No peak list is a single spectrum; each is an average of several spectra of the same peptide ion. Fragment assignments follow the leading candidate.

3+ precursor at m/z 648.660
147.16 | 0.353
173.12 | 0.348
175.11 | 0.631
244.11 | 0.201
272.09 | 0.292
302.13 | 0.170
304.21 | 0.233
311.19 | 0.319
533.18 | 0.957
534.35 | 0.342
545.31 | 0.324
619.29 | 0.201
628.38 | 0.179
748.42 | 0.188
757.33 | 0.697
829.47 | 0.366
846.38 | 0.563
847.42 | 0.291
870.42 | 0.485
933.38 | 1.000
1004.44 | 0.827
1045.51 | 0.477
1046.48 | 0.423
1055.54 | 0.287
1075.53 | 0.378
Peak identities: 175.11 [y1], 304.21 [y2], 533.18 [y4], 846.38 [y7], 933.38 [y8], 1004.44 [y9], 1075.53 [y10], 628.38 [y5-H2O], 534.35 [y4 M+1], 847.42 [y7 M+1]
Plausible peptides: {"NKLEAAELAASEALDNER": 0.90}
Modified residues: none; Theoretical neutral mass: 1942.9596 Da; Matched intensity: 51%; Backbone bonds with an ion: 7 of 17

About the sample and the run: Taxonomy: Zea mays. Ion dissociation was performed by HCD. Expect fragment mass errors of up to 0.5 m/z.